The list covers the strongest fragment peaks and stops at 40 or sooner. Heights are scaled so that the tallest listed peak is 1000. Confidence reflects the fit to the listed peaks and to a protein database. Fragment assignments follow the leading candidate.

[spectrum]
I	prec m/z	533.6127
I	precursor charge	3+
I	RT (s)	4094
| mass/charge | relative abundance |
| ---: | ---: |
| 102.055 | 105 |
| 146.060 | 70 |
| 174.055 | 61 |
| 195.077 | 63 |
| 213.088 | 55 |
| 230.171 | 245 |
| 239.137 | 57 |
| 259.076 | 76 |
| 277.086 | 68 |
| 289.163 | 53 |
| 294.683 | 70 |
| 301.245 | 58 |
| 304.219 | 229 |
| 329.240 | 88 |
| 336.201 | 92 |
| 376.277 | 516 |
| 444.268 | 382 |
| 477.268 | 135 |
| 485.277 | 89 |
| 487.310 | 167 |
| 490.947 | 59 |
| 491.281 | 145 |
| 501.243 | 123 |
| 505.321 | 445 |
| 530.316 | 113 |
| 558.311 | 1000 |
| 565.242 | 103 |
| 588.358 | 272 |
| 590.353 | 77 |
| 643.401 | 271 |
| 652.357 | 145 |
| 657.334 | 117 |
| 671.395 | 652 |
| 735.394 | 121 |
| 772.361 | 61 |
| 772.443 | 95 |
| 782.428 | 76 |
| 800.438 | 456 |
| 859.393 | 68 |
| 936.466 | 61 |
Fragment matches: imm. E at 102.06; cleaved tag at 230.17; int. EM(ox)-H2O at 259.08; int. EM(ox) at 277.09; a1+ at 301.25; b1+ at 329.24; y1+ at 376.28; b2+ at 444.27; y2-H2O+ at 487.31; y2+ at 505.32; a3+ at 530.32; b3+ at 558.31; y3-CH4SO+ at 588.36; a4+ at 643.40; y3+ at 652.36; b4+ at 671.40; y4-CH4SO+ at 735.39; a5+ at 772.44; b5-H2O+ at 782.43; b5+ at 800.44
Candidate: (tmt)-VDNLEM(ox)M(ox)EK(tmt) (0.99)
Modified residues: a TMT 6/10/11-plex tag on the N-terminus, oxidation on M6, oxidation on M7 and a TMT 6/10/11-plex tag on K9 | Theoretical neutral mass: 1597.8097 Da | Precursor error: +4.1 ppm | Cleavages seen: 8 of 8 | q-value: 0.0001 | Neutral mass: 1597.816 Da

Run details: Species of origin: Desulfitobacterium hafniense DCB-2. Recorded for this sample: strain: DCB-2; material: cells; extract: OFF-Gel peptide fraction; fraction: 01. Proteolytic enzyme: trypsin. Spectra were acquired by HCD fragmentation; the instrument was Orbitrap Fusion Lumos.